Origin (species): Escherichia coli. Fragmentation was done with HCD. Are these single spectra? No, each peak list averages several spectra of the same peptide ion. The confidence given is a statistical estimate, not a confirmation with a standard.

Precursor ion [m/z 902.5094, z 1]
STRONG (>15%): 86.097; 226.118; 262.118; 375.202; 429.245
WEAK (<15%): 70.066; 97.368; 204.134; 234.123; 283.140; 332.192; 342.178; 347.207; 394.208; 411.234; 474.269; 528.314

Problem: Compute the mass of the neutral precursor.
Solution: Mass (neutral) 901.502 Da, computed as (m/z − 1.00728) × 1.

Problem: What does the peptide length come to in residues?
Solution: Length: 8 residues.

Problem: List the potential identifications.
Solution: NFLVPQGK
P(correct): 99%
Competing matches: none

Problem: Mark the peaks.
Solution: 204.134 y2+; 332.192 y3+; 429.245 y4+; 528.314 y5+; 262.118 b2+; 375.202 b3+; 474.269 b4+; 411.234 y4-H2O+; 234.123 a2+; 347.207 a3+; 226.118 int(PQ); 283.140 int(PQG); 70.066 imm P; 86.097 imm L/I

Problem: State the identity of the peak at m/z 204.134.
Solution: m/z 204.134 = y2+; the last 2 residues (GK), charge 1+.

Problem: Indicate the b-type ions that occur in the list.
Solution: b2, b3 and b4.

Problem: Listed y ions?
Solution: y2, y3, y4 and y5.

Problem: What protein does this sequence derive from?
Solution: Large ribosomal subunit protein bL9 (rplI, P0A7R1), residues 28 to 35.